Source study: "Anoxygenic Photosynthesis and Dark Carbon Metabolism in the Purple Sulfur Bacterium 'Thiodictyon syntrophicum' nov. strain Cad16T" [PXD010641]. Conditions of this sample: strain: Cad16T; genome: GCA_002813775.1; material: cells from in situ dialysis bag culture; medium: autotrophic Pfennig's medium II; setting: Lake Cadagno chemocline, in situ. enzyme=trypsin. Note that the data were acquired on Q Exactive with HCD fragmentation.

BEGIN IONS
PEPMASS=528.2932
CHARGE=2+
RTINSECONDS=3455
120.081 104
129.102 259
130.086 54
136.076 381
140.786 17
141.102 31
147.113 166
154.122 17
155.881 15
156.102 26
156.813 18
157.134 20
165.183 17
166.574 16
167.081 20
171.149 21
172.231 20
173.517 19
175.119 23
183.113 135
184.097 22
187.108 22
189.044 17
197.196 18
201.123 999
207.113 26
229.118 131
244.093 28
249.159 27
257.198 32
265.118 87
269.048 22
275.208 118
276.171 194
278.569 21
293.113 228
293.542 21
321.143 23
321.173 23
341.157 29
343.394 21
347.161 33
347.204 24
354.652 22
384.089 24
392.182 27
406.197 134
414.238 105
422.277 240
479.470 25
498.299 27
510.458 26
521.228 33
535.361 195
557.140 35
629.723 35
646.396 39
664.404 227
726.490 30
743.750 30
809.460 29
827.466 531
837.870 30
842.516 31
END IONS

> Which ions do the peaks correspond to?
- imm F, 120.081
- y1-H2O, 129.102
- y1-NH3, 130.086
- imm Y, 136.076
- y1, 147.113
- a2, 201.123
- b2, 229.118
- y2-H2O, 257.198
- int. YE-CO, 265.118
- y2, 275.208
- int. FK, 276.171
- int. YE, 293.113
- b3, 392.182
- int. LYE, 406.197
- y6^2, 414.238
- y3, 422.277
- b4, 521.228
- y4, 535.361
- y5-H2O, 646.396
- y5, 664.404
- y6-H2O, 809.460
- y6, 827.466

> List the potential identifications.
DLYEIFKK
P(correct): 99%

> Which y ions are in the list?
y1, y2, y3, y4, y5 and y6.

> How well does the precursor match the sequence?
We calculate m/z 528.2922, so the error is +1.8 ppm.